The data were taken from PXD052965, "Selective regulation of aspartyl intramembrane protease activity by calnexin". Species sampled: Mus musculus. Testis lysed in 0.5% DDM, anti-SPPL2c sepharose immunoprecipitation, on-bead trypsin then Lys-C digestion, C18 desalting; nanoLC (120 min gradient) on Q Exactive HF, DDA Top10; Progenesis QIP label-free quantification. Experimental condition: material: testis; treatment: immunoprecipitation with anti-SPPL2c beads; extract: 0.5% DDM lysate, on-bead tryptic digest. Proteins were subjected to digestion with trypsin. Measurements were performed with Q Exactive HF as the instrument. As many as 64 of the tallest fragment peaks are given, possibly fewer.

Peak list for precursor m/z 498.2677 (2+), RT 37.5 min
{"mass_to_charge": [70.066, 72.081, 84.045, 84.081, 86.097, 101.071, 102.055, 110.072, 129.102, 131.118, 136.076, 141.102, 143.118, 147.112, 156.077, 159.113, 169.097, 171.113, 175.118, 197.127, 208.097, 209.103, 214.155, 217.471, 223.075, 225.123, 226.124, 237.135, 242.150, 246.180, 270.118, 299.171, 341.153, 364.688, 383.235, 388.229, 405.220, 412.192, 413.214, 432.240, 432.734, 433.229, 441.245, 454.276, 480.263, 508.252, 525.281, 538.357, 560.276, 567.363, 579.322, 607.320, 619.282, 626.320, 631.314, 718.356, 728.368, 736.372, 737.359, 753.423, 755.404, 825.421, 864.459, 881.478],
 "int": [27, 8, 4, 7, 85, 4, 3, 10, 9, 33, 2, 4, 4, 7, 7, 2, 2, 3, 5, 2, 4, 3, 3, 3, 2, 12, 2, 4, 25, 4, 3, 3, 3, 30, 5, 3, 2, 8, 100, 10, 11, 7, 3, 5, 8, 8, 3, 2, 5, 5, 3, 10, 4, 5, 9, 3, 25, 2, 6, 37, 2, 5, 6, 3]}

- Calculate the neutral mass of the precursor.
  Take the m/z, subtract 1.00728, multiply what remains by 2, and you get 994.521 Da.

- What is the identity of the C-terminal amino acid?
  That is arginine (R).

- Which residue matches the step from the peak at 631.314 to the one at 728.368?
  The difference is 97.054, which corresponds to proline (P), residue mass 97.053.

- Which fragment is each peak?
  - 70.066: imm. P
- 72.081: imm. V
- 143.118: a_2
- 171.113: b_2
- 175.118: y_1
- 364.688: y_8^2+
- 388.229: y_4
- 413.214: y_9^2+
- 560.276: y_6
- 631.314: y_7
- 728.368: y_8
- 825.421: y_9

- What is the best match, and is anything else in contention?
  1. VAPPAGDAAAR: 99%
Likely also present: LQGEIAHVK, 2+, precursor 497.79. Ions: y_1 147.112, b_2 242.150, y_2 246.180, b_3 299.171, y_3 383.235, y_4 454.276, y_5 567.363, y_7 753.423, y_8 881.478